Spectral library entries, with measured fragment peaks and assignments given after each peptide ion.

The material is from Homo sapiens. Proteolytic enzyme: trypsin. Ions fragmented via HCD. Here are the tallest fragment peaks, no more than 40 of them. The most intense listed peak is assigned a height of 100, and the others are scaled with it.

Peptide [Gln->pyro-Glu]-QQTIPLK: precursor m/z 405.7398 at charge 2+
129.066 9
129.102 6 y1-H2O
130.086 7 y1-NH3
147.113 24 y1
169.134 1
183.149 19 IP-CO internal
187.144 8
195.077 3
211.144 15 IP internal
212.104 6 a2
222.088 3 b2-H2O
223.071 3 b2-NH3
229.155 2
240.098 19 b2
242.186 2 y2-H2O
260.197 12 y2
295.141 3
306.108 2
313.150 3 a3
323.135 23 b3-H2O
324.118 4 b3-NH3
339.240 4 y3-H2O
341.146 28 b3
357.250 100 y3
391.197 10
408.224 19
426.235 2
436.221 3 b4-H2O
470.333 6 y4
571.381 8 y5
P(correct): 99%

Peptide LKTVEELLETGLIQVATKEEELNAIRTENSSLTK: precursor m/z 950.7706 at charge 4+
129.102 100 y1-H2O
147.112 12 y1
173.128 15 TV-CO internal
201.123 10 TV internal
230.149 10 y2-H2O
242.149 9 IQ internal
242.185 38 b2
243.133 9 EL internal
248.159 24 y2
259.091 14 EE internal
343.233 16 b3
357.212 9
372.175 14 EEL internal
459.206 18 TVEE internal
813.468 15 b7
852.938 9 y15(2+)
882.472 9
915.819 12 y25(3+)
917.458 17 y16(2+)
926.551 12 b8
958.836 10 y26(3+)
981.504 11 y17(2+)
982.008 16 y17(2+) 13C
996.864 22
1032.028 20 y18(2+)
1067.547 46 y19(2+)
1108.572 10 y20-NH3(2+)
1117.081 28 y20(2+)
1172.600 20 y21-NH3(2+)
1181.112 28 y21(2+)
1181.613 44 y21(2+) 13C
1213.663 16 b11
1237.653 20 y22(2+)
1322.708 19 y24(2+)
1326.746 17 b12
1373.228 31 y25(2+)
1437.749 16 y26(2+)
1438.251 37 y26(2+) 13C
1494.288 12 y27(2+)
1494.794 26 y27(2+) 13C
P(correct): 99%

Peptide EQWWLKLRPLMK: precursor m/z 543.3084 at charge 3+
129.066 3
129.102 4 y1-H2O
130.086 3 y1-NH3
147.076 2
147.112 5 y1
159.091 7 imm W
212.102 2
240.097 6 b2-H2O
258.108 4 b2
373.163 2 WW internal
426.176 2 b3-H2O
443.287 2 y7(2+)
457.608 2 y10(3+)
494.621 2
494.953 3
499.829 4 y8(2+)
500.340 3
500.628 2
531.630 5
531.963 10
537.305 58 prec-H2O(3+)
537.639 100 prec-H2O(3+) 13C
592.869 11 y9(2+)
612.253 2 b4-H2O
666.879 3 b10-H2O(2+)
677.395 2 y10-NH3(2+)
685.908 19 y10(2+)
686.410 24 y10(2+) 13C
694.399 2
694.895 2
732.401 4 b11-H2O(2+)
732.904 7 b11-H2O(2+) 13C
739.457 2
741.408 4 b11(2+)
741.910 5 b11(2+) 13C
750.427 1
750.926 1
757.467 2 y6
852.546 2
998.653 1 y8
P(correct): 99%

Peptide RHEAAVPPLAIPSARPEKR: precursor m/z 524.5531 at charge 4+
101.071 29
110.071 32 imm H
115.050 17
120.081 47
129.102 100
130.086 15
133.043 22
136.076 30
147.113 20
175.119 65 y1
183.149 26 PL-CO internal
204.134 18
211.144 18 PL internal
221.128 20
247.626 18 b4(2+)
282.181 33 PLA internal
303.214 37 y2
364.164 42
409.230 20
445.600 15 y12(3+)
470.769 29 y8(2+)
477.952 28 y13(3+)
494.245 13 b4
534.272 22
537.290 25 a5
562.829 50 y10(2+)
565.282 69 b5
619.375 31 y11(2+)
626.336 13
636.358 72 a6
664.351 71 b6
664.830 36
665.342 41
667.899 80 y12(2+)
694.298 21
716.426 30 y13(2+)
764.379 13
799.393 14
923.509 16 y8-NH3
940.528 17 y8
P(correct): 99%